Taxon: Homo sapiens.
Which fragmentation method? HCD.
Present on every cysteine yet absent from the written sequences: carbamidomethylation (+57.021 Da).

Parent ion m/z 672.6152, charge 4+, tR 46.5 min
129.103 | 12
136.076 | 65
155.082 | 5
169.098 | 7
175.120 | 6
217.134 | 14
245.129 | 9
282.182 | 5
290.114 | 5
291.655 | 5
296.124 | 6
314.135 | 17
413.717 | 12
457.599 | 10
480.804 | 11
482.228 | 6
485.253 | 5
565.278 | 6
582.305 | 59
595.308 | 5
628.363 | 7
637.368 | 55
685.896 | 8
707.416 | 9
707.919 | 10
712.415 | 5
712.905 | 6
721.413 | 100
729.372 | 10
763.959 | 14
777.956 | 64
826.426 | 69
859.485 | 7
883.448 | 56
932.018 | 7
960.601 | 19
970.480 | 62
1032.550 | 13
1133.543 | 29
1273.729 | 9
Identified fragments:
immonium Y	136.076
internal GP	155.082
internal PA	169.098
y1	175.120
internal PF-CO	217.134
internal PF	245.129
internal PAL	282.182
y4^2	291.655
internal PTD-H2O	296.124
internal PTD	314.135
y6^2	413.717
b13^3	457.599
b9^2	480.804
internal PTDPA	482.228
y3	485.253
y4-NH3	565.278
y4	582.305
internal PTDPAL	595.308
b12-H2O^2	628.363
b12^2	637.368
b13^2	685.896
b14-NH3^2	712.905
b14^2	721.413
y5	729.372
b15^2	777.956
y6	826.426
b16^2	859.485
y7	883.448
b9	960.601
y8	970.480
y9	1133.543
b12	1273.729
Proposed peptide: KLPRPAPSLPTDPALYSGPFPFYR
Certainty: near certain
Formula: C129H191N31O32; Calculated mass: 2686.4271 Da; Error: +1.7 ppm; Intensity explained: 91%; Protein: Decapping and exoribonuclease protein (DXO, O77932); Residues: 21-44; Measured neutral mass: 2686.432 Da; Stretches of unproven order: K1-L9, P10-D12, F22-Y23